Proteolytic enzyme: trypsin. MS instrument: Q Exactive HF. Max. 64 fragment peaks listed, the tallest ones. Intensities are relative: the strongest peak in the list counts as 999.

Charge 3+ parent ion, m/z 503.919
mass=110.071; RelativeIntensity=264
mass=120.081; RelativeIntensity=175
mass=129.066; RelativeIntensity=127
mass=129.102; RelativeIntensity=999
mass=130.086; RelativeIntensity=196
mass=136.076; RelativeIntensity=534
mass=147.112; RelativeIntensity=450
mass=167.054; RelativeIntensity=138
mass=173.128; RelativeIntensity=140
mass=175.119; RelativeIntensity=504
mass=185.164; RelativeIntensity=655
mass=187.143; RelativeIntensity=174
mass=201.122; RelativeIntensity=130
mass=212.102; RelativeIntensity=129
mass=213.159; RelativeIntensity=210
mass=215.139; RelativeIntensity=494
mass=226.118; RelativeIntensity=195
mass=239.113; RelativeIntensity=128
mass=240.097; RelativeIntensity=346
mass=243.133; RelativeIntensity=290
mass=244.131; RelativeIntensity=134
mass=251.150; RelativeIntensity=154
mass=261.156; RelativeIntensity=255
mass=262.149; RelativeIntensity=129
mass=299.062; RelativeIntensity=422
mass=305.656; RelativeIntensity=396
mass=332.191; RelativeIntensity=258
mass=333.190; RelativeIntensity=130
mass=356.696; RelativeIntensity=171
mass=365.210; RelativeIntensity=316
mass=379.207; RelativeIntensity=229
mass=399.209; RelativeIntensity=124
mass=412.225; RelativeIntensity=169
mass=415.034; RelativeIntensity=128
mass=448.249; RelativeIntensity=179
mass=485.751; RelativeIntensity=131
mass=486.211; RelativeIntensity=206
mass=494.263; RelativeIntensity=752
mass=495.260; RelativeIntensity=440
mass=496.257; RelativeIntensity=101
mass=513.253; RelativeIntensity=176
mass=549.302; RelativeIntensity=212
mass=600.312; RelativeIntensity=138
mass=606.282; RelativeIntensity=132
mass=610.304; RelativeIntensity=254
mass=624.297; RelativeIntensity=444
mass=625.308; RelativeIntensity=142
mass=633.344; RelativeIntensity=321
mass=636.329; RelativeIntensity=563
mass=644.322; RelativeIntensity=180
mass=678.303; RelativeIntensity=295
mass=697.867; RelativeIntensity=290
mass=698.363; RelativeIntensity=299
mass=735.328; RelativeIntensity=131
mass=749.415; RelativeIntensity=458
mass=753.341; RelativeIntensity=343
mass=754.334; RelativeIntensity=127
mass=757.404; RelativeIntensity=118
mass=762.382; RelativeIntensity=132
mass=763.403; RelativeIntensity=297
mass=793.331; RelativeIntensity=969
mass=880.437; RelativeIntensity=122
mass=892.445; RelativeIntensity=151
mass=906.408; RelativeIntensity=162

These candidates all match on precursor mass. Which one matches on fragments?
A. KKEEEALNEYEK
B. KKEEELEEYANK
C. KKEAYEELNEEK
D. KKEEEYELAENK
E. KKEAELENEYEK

Answer: B, KKEEELEEYANK.

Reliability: 99%
Peaks accounted for:
b2 2+	129.102
y1-NH3	130.086
immonium Y	136.076
y1	147.112
y2-NH3	244.131
y2	261.156
y3	332.191
b6 2+	379.207
y4	495.260
y5-H2O	606.282
y5	624.297
b5	644.322
y6-H2O	735.328
y6	753.341
b6	757.404